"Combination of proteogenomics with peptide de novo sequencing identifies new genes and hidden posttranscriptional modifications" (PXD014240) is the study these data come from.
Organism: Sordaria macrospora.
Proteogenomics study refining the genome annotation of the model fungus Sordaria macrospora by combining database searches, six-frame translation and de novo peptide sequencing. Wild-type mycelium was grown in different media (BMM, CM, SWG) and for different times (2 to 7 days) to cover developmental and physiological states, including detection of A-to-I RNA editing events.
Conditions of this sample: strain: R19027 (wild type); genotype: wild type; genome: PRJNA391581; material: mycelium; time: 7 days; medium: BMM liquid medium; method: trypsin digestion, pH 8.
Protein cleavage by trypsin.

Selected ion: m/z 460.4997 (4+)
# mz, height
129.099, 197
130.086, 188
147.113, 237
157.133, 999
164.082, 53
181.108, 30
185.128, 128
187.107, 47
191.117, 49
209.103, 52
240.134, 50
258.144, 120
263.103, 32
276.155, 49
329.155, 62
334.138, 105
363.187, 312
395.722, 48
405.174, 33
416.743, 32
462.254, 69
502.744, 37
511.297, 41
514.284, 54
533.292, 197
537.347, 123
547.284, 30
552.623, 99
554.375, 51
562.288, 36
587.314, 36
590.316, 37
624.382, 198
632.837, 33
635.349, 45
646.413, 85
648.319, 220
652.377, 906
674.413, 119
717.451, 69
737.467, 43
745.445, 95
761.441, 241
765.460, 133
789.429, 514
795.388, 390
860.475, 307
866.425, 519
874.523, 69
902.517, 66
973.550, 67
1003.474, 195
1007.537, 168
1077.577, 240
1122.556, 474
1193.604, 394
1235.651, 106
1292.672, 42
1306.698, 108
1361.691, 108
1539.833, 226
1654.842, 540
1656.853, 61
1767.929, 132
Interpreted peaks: 130.086 [y(1)-NH3]; 147.113 [y(1)]; 157.133 [a(2)]; 181.108 [int. HA-CO]; 185.128 [b(2)]; 187.107 [int. VS]; 209.103 [int. HA]; 258.144 [y(2)-H2O]; 263.103 [int. FD]; 276.155 [y(2)]; 329.155 [int. N[Deamidated]GR]; 334.138 [int. AFD]; 363.187 [y(3)]; 405.174 [int. AFDA]; 462.254 [y(4)]; 514.284 [b(10)-NH3 2+]; 533.292 [y(5)]; 648.319 [y(6)]; 795.388 [y(7)]; 866.425 [y(8)]; 973.550 [b(9)]; 1003.474 [y(9)]; 1306.698 [b(12)]; 1539.833 [y(14)]; 1654.842 [y(15)]; 1767.929 [y(16)]
Match: ALN[Deamidated]GRPLLHAFDAVSEK [90%]
Modifications: deamidation on N3
Elemental formula: C82H131N23O25
Precursor error: +0.6 ppm
Matched intensity: 48%
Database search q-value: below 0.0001
Species: Sordaria macrospora
Residues the ladder does not order: G4-L8